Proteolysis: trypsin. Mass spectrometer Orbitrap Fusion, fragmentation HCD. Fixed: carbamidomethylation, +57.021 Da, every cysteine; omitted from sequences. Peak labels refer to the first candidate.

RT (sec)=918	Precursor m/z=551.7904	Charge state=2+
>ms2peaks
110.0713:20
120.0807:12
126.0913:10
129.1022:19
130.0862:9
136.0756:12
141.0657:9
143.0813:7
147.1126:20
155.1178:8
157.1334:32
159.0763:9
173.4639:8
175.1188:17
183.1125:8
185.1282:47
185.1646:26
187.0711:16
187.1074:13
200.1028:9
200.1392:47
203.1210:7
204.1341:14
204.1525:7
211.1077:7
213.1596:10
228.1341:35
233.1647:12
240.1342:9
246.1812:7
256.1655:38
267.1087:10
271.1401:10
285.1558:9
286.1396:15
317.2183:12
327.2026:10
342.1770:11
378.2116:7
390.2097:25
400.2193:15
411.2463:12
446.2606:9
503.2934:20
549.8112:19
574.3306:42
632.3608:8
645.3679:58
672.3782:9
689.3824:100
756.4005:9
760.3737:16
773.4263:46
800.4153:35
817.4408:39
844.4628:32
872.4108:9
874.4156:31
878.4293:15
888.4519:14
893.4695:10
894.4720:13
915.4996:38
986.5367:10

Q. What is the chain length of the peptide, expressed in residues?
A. 11 amino acid residues.

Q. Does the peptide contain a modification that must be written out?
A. No modification to report.

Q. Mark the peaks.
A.
147.1126 y1 +K
246.1812 y2 +V
317.2183 y3 +A
446.2606 y4 +E
632.3608 y6 +SV
689.3824 y7 +G
817.4408 y8 +Q
187.0711 b2 +AD
286.1396 b3 +V
129.1022 y1-H2O
130.0862 y1-NH3
800.4153 y8-NH3
400.2193 y8-H2O++
159.0763 a2
285.1558 internal VQG

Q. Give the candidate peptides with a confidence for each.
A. ADVQGSVEAVK (prob. 0.99)

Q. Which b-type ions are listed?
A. b2 and b3.